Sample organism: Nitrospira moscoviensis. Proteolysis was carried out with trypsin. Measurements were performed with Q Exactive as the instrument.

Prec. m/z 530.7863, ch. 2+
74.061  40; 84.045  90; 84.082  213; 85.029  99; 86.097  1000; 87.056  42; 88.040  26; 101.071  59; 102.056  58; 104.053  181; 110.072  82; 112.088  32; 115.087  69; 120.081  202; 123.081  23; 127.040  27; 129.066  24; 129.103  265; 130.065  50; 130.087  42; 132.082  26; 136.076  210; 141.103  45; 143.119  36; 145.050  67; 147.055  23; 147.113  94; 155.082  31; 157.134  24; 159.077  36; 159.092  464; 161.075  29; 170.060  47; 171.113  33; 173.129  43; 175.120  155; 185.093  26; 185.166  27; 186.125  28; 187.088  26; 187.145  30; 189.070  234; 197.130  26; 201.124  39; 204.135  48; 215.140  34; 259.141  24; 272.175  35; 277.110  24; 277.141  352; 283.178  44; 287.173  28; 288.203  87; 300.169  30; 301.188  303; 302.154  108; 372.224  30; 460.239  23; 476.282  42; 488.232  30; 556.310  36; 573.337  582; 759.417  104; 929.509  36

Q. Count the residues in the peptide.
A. 9 residues in total.

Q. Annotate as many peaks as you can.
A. 74.06 imm(T); 86.10 imm(L/I); 104.05 imm(M); 112.09 imm(R-17); 143.12 internal GL-28; 159.09 imm(W); 161.08 a2; 171.11 internal GL; 173.13 internal SL-28; 175.12 y1; 185.09 internal PS; 187.15 internal LT-28; 189.07 b2; 197.13 internal LT-18; 201.12 internal SL; 215.14 internal LT; 259.14 y2-17; 287.17 y5^2+; 302.15 b3; 372.22 y3-17; 460.24 a4; 476.28 y4; 488.23 b4; 556.31 y5-17; 573.34 y5; 759.42 y6

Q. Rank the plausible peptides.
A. MGLWPSLTR - very strong, 99%